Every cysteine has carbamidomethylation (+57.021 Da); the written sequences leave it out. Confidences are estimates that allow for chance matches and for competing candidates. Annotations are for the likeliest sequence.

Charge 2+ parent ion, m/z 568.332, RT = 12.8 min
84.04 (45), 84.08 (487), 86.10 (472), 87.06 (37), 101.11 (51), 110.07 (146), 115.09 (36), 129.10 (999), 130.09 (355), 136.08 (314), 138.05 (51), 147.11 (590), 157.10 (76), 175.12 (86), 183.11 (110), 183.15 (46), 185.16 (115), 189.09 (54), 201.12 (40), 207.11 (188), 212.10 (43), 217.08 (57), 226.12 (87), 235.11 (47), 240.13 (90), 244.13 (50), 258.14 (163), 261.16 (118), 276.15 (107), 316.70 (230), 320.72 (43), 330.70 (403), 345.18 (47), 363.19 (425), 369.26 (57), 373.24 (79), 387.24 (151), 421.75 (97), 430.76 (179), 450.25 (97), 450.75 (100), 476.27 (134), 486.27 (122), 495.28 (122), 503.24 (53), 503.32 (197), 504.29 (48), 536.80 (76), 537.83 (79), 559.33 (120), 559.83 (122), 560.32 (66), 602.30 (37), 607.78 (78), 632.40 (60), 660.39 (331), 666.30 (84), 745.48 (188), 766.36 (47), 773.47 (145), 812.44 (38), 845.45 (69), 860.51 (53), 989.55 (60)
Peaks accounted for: 147.11: y1 | 276.15: y2 | 363.19: y3 | 476.27: y4 | 369.26: b3 | 660.39: b6 | 330.70: b6^2 | 773.47: b7 | 387.24: b7^2 | 860.51: b8 | 430.76: b8^2 | 989.55: b9 | 495.28: b9^2 | 129.10: y1-H2O | 130.09: y1-NH3 | 258.14: y2-H2O | 345.18: y3-H2O | 421.75: b8-H2O^2 | 486.27: b9-H2O^2 | 185.16: a2 | 632.40: a6 | 745.48: a7 | 559.33: parent-H2O^2 | 183.11: internal IS-H2O | 189.09: internal SE-CO | 201.12: internal IS | 217.08: internal SE | 84.04: imm E-H2O | 84.08: imm K-NH3 | 86.10: imm L/I | 101.11: imm K | 110.07: imm H | 559.83: parent-H2O^2 isotope
Top hit: VLRGPHISEK (secure, 99%)
Modified residues: none
Molecular formula: C50H86N16O14
Theoretical neutral mass: 1134.6509 Da
Bond coverage: 5 of 9
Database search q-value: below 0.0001
Protein match: Large ribosomal subunit protein uL23 (rplW, B6EPS7)
Neutral mass: 1134.649 Da

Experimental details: The sample originates from Aliivibrio salmonicida LFI1238. Experimental condition: strain: LFI1238; medium: minimal medium with 1% beta-chitin as sole carbon source; time: mid-exponential phase. Proteolytic enzyme: trypsin. The instrument in this experiment was Q Exactive; ions were fragmented by HCD.